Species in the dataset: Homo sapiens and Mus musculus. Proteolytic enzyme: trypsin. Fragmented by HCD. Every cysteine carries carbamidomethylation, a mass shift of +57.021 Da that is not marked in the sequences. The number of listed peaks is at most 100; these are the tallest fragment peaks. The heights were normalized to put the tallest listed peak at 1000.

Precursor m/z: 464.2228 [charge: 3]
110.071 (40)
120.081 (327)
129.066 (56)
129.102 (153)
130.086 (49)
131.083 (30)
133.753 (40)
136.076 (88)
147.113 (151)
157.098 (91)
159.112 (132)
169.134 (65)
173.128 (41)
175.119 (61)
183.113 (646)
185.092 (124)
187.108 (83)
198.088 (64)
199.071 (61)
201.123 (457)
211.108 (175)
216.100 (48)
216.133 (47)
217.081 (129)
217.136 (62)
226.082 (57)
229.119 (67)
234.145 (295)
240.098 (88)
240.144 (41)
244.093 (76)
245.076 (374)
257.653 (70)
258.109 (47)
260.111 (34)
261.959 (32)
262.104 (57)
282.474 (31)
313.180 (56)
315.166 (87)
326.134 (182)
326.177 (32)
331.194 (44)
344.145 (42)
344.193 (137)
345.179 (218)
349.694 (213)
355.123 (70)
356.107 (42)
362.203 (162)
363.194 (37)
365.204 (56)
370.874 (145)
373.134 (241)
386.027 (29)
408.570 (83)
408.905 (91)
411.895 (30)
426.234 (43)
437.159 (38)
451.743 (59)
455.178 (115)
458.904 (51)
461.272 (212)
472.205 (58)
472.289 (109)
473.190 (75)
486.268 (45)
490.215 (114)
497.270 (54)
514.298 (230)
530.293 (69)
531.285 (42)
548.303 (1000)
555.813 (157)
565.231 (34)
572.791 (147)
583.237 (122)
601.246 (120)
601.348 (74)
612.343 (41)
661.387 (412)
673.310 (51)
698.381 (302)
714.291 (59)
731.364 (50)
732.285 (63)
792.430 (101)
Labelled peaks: no ion series assigned
Sequence: not identified
Observed mass: 1389.647 Da